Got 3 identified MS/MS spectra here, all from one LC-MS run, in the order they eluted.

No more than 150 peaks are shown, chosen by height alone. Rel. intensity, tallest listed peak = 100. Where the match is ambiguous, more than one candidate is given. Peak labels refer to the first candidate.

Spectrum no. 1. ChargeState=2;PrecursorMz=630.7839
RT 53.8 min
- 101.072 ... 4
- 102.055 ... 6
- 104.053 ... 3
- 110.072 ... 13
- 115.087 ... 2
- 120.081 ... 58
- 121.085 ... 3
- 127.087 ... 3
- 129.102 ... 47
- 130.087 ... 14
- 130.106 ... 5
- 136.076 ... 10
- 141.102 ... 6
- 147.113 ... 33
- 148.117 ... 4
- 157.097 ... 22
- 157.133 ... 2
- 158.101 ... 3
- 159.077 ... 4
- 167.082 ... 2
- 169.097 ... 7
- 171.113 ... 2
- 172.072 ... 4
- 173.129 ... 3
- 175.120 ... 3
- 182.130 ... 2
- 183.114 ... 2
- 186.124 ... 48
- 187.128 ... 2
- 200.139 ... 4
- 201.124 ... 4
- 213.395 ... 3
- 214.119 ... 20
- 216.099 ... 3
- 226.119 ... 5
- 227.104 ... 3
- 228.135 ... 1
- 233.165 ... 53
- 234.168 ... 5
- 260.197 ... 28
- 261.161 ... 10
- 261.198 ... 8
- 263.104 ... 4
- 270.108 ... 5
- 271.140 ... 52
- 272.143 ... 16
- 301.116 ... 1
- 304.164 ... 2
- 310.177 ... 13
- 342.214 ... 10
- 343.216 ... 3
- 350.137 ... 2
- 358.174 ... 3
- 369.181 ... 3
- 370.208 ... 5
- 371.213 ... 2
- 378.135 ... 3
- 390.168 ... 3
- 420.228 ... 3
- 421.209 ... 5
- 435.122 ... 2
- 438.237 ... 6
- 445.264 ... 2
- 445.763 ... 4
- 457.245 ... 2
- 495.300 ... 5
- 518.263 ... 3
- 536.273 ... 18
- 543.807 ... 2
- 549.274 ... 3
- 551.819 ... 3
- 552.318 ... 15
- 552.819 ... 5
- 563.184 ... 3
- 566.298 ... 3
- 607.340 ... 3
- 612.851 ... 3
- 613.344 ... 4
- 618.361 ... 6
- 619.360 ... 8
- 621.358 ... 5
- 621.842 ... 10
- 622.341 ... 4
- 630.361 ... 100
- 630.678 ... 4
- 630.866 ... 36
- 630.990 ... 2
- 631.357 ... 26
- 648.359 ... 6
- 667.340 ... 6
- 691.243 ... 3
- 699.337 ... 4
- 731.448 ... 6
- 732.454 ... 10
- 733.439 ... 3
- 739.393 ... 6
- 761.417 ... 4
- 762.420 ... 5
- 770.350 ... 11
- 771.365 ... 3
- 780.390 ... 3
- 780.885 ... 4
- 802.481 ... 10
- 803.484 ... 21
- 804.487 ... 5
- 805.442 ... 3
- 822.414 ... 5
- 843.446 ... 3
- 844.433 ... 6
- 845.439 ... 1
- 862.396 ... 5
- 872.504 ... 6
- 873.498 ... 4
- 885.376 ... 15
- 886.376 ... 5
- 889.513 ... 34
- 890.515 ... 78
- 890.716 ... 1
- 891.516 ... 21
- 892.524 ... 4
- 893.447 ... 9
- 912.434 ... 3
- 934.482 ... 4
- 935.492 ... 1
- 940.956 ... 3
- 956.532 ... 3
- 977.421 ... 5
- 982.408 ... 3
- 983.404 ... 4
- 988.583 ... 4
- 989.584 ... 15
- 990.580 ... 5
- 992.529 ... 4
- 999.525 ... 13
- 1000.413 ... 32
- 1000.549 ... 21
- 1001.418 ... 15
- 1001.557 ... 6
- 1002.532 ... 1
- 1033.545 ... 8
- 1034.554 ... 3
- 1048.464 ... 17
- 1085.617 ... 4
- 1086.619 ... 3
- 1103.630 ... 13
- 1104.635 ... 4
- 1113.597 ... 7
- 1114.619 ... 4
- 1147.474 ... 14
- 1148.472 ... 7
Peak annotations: 101.072 -> immonium Q, 120.081 -> immonium F, 121.085 -> immonium F M+1, 129.102 -> y1-H2O, 130.087 -> y1-NH3, 130.106 -> y1-H2O M+1, 136.076 -> immonium Y, 147.113 -> y1, 148.117 -> y1 M+1, 233.165 -> a2, 234.168 -> a2 M+1, 261.161 -> b2, 310.177 -> y2, 358.174 -> b3-H2O, 420.228 -> y3-H2O, 421.209 -> y3-NH3, 435.122 -> internal DDCT, 438.237 -> y3, 549.274 -> y4-NH3, 566.298 -> y4, 667.340 -> y5, 770.350 -> y6, 885.376 -> y7, 886.376 -> y7 M+1, 982.408 -> y8-H2O, 1000.413 -> y8, 1001.418 -> y8 M+1, 1147.474 -> y9, 1148.472 -> y9 M+1
Best hit: LFDDCTQQYK
How sure: very high
Likely co-fragmented peptide: GVNVSALSRDIK/2 at m/z 629.86, with 157.097 -> b2, 260.197 -> y2, 271.140 -> b3, 370.208 -> b4, 457.245 -> b5, 618.361 -> y5, 802.481 -> y7, 889.513 -> y8, 988.583 -> y9, 999.525 -> b10

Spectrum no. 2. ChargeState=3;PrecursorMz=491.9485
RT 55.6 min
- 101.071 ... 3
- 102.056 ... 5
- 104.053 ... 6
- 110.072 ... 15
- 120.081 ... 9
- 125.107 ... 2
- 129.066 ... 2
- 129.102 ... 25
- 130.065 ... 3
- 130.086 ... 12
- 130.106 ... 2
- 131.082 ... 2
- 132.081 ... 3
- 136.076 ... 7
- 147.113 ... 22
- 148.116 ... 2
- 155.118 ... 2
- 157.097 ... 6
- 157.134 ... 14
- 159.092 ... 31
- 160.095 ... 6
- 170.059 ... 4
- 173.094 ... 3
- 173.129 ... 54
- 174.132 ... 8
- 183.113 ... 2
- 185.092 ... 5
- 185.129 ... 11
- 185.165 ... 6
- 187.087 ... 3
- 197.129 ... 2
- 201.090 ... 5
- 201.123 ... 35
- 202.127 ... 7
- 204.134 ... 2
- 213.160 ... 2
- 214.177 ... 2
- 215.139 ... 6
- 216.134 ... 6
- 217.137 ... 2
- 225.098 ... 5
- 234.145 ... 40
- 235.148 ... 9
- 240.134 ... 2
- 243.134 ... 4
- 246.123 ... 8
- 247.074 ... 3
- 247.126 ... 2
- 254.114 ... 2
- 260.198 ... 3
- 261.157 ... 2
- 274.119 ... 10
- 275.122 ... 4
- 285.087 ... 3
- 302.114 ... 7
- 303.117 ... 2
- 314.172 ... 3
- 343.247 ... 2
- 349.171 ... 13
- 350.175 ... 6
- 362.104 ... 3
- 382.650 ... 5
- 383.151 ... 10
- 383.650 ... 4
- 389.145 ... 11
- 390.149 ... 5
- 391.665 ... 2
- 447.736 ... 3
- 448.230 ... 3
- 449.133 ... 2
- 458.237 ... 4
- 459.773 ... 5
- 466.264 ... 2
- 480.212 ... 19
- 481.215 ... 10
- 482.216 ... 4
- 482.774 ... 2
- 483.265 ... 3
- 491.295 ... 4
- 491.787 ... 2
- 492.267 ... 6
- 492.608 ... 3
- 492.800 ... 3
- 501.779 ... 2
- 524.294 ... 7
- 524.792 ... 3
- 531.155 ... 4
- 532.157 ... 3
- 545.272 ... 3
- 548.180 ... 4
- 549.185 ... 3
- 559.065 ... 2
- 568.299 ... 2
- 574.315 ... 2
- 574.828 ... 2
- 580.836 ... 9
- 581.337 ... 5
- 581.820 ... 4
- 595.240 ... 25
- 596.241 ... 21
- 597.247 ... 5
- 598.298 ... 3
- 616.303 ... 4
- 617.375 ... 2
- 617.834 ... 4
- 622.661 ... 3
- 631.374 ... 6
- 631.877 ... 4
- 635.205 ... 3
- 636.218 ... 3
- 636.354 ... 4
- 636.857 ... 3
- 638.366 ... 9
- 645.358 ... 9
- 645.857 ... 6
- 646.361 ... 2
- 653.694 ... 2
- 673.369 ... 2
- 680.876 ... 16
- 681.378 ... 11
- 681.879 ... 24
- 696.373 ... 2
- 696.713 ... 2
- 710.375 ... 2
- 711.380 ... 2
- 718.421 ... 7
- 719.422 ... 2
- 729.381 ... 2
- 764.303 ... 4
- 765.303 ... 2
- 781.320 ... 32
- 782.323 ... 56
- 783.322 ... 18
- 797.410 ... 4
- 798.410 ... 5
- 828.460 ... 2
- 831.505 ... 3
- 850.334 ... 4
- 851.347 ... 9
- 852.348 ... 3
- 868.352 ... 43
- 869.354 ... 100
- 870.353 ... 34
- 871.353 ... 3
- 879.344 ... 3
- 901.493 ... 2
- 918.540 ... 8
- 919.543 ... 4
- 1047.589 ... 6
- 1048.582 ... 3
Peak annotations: 101.071 -> immonium Q, 102.056 -> immonium E, 129.102 -> y1-H2O, 130.086 -> y1-NH3, 130.106 -> y1-H2O M+1, 147.113 -> y1, 148.116 -> y1 M+1, 157.134 -> a2, 185.129 -> b2, 314.172 -> b3, 459.773 -> y8++, 524.294 -> y9++, 524.792 -> y9++ M+1, 580.836 -> y10++, 581.337 -> y10++ M+1, 617.375 -> y5, 636.354 -> y11-H2O++, 636.857 -> y11-H2O++ M+1, 645.358 -> y11++, 645.857 -> y11++ M+1, 646.361 -> y11++ M+2, 680.876 -> y12++, 681.378 -> y12++ M+1, 718.421 -> y6, 719.422 -> y6 M+1, 831.505 -> y7, 918.540 -> y8, 919.543 -> y8 M+1, 1047.589 -> y9
Best hit: IAELESLTSRQVK
How sure: high
Likely co-fragmented peptide: ISWDMDSK/2 at m/z 491.22, with 201.123 -> b2, 234.145 -> y2, 349.171 -> y3, 480.212 -> y4, 595.240 -> y5, 781.320 -> y6, 868.352 -> y7

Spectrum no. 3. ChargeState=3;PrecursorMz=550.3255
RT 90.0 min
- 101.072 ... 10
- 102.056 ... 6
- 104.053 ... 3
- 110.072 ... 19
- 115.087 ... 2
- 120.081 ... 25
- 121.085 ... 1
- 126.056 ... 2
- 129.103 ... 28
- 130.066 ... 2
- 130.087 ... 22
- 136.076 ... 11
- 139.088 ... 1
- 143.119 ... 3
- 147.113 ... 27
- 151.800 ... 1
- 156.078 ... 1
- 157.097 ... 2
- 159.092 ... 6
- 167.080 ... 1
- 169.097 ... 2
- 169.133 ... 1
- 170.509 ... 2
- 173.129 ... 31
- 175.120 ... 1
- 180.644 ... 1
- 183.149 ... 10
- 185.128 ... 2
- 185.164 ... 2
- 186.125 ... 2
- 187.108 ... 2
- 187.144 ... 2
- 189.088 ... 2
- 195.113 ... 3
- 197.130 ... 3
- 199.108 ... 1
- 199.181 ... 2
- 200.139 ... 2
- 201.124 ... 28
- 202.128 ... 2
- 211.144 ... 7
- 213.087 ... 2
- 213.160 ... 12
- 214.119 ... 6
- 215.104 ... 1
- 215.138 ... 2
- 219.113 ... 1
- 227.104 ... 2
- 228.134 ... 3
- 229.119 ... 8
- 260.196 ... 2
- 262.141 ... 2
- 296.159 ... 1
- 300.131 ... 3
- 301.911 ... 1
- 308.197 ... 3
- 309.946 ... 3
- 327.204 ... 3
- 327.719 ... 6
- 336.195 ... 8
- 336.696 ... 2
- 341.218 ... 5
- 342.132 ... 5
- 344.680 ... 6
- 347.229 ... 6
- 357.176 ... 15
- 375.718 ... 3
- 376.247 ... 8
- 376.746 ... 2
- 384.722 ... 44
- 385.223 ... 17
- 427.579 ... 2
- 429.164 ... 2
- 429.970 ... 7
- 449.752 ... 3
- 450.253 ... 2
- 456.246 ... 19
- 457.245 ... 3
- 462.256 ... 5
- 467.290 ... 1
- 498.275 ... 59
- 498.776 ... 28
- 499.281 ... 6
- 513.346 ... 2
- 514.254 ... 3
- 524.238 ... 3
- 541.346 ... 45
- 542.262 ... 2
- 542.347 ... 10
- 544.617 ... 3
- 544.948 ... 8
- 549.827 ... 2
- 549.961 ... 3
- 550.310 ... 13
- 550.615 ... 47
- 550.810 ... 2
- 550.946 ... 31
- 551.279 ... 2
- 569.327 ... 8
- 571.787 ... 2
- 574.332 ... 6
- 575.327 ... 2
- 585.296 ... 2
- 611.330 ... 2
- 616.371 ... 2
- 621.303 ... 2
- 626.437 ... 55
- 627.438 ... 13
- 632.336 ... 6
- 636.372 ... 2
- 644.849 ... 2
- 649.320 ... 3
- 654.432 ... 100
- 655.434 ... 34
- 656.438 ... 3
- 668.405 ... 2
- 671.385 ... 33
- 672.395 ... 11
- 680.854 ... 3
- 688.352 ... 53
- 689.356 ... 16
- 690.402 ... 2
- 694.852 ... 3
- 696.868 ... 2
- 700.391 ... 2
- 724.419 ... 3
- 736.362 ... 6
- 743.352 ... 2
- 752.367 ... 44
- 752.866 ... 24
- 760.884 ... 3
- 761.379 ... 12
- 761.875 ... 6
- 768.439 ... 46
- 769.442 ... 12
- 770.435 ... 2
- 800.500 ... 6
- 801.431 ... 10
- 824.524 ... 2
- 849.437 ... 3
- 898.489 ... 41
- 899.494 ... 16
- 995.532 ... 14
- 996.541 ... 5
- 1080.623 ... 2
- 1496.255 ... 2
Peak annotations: 102.056 -> immonium E, 129.103 -> y1-H2O, 130.087 -> y1-NH3, 147.113 -> y1, 186.125 -> b3++, 260.196 -> y2, 308.197 -> internal LPP, 327.719 -> b6++, 342.132 -> internal PED, 344.680 -> y6++, 347.229 -> y3, 376.247 -> b7++, 376.746 -> b7++ M+1, 429.164 -> internal PEDS, 449.752 -> y8++, 450.253 -> y8++ M+1, 462.256 -> y4, 498.275 -> y9++, 498.776 -> y9++ M+1, 499.281 -> y9++ M+2, 541.346 -> b5, 542.347 -> b5 M+1, 626.437 -> a6, 627.438 -> a6 M+1, 649.320 -> internal PPLPED, 654.432 -> b6, 655.434 -> b6 M+1, 656.438 -> b6 M+2, 688.352 -> y6, 689.356 -> y6 M+1, 801.431 -> y7, 898.489 -> y8, 899.494 -> y8 M+1
Best hit: RTLLGLPPLPEDSIK
How sure: very high

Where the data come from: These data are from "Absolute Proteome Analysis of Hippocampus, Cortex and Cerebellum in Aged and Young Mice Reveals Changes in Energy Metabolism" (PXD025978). organism=Mus musculus. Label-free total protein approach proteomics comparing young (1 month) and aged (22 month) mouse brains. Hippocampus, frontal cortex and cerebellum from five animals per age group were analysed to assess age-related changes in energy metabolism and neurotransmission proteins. Recorded for this sample: strain: C57BL/10J; extract: SDS lysate, MED FASP LysC and trypsin digest. Proteolytic enzyme: trypsin. The fragmentation method was HCD, and the measurements were made on Q Exactive HF.